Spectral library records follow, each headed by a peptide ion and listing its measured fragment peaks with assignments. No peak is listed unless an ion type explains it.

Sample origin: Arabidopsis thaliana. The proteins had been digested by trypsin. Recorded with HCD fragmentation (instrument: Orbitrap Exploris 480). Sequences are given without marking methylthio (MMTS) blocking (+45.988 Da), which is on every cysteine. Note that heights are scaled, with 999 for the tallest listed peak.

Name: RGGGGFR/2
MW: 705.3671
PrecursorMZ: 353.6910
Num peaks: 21
120.081 443 imm. F
157.109 123 y1-18
158.093 250 y1-17
175.120 514 y1
197.104 40 b2-17
271.152 78 b3
305.162 93 y2-17
322.191 52 y2
344.687 36 precursor-18(2+)
345.178 999 precursor-17(2+)
357.201 61 a5
368.169 118 b5-17
385.195 484 b5
419.206 54 y4-17
493.253 97 y5
504.269 402 a6
514.252 31 b6-18
515.236 87 b6-17
532.264 250 b6
533.247 120 y6-17
550.275 824 y6
Est. probability: 0.95

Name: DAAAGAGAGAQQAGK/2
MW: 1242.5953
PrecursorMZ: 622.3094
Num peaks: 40
129.066 86 int(AG)
129.103 92 y1-18
143.082 114 int(AA)
147.113 106 y1
159.077 282 a2
186.088 48 int(GAG)
187.072 987 b2
200.104 157 int(AQ)
204.135 172 y2
257.125 122 int(QQ)
258.109 993 b3
271.141 76 int(AAAG)
275.172 214 y3
328.164 87 int(AQQ)
329.147 114 b4
358.173 62 a5
368.156 146 b5-18
385.185 75 int(GAQQ)
385.220 54 y4-18
386.169 182 b5
386.204 82 y4-17
403.231 197 y4
439.196 82 b6-18
457.207 95 b6
496.218 73 b7-18
514.225 62 b7
514.267 64 y5-17
531.290 90 y5
567.253 58 b8-18
602.327 113 y6
613.303 63 precursor-18(2+)
624.280 52 b9-18
659.350 567 y7
695.317 67 b10-18
730.386 209 y8
770.386 54 y9-17
787.408 999 y9
858.445 328 y10
915.468 865 y11
986.506 314 y12
Est. probability: 0.90

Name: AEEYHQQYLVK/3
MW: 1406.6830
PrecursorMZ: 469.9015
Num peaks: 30
129.103 455 y1-18
130.087 428 y1-17
136.076 528 imm. Y
147.113 713 y1
173.093 999 a2
201.088 407 b2
228.172 47 y2-18
246.182 356 y2
259.093 52 int(EE)
301.131 103 int(YH)
359.266 73 y3
412.163 81 int(EYH-18)
420.190 47 int(QQY)
430.172 105 int(EYH)
458.258 396 y7(2+)
522.330 88 y4
531.278 58 y8-17(2+)
539.789 173 y8(2+)
557.250 97 int(YHQQ)
558.235 56 int(EYHQ)
595.306 206 y9-18(2+)
604.312 66 y9(2+)
604.811 73 y9(2+) isotope
650.390 82 y5
659.827 166 y10-18(2+)
668.831 86 y10(2+)
761.423 102 y6-17
778.448 250 y6
886.370 51 b7
915.511 158 y7
Est. probability: 0.99

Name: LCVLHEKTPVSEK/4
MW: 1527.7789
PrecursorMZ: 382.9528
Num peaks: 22
129.103 584 y1-18
130.087 486 y1-17
147.113 688 y1
235.094 342 a2
258.146 167 y2-18
263.089 117 b2
276.156 191 y2
280.159 676 y5(2+)
330.682 84 y6(2+)
363.188 999 y3
380.193 154 int(LHE)
395.206 145 int(HEK)
413.205 91 int(PVSE)
462.257 339 y4
508.290 100 int(LHEK)
527.781 621 y9(2+)
559.310 933 y5
584.323 481 y10(2+)
633.859 126 y11(2+)
660.361 174 y6
788.451 193 y7
917.496 263 y8
Est. probability: 0.99

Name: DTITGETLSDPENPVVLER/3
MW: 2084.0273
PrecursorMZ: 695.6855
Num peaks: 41
169.134 148 int(PV-28)
175.119 157 y1
187.145 121 int(TI-28)
189.088 134 a2
197.129 115 int(PV)
199.072 97 b2-18
199.109 113 int(PE-28)
213.088 45 int(DP)
215.140 172 int(TI)
217.083 167 b2
227.103 205 int(PE)
270.110 68 int(TGE-18)
288.120 151 int(TGE)
304.163 73 y2
312.157 278 b3-18
330.167 48 b3
341.146 258 int(PEN)
356.723 272 y6(2+)
389.169 63 int(TGET)
413.203 64 b4-18
417.198 54 int(TLSD)
417.246 241 y3
431.216 151 b4
470.229 50 b5-18
516.315 440 y4
526.793 116 y9(2+)
527.292 143 y9(2+) isotope
615.386 198 y5
617.284 67 b6
700.314 75 b7-18
712.438 999 y6
718.328 92 b7
813.405 46 b8-18
826.479 488 y7
831.406 39 b8
937.505 43 y8-18
955.524 120 y8
1052.575 640 y9
1167.605 108 y10
1254.633 220 y11
1367.721 58 y12
Est. probability: 0.99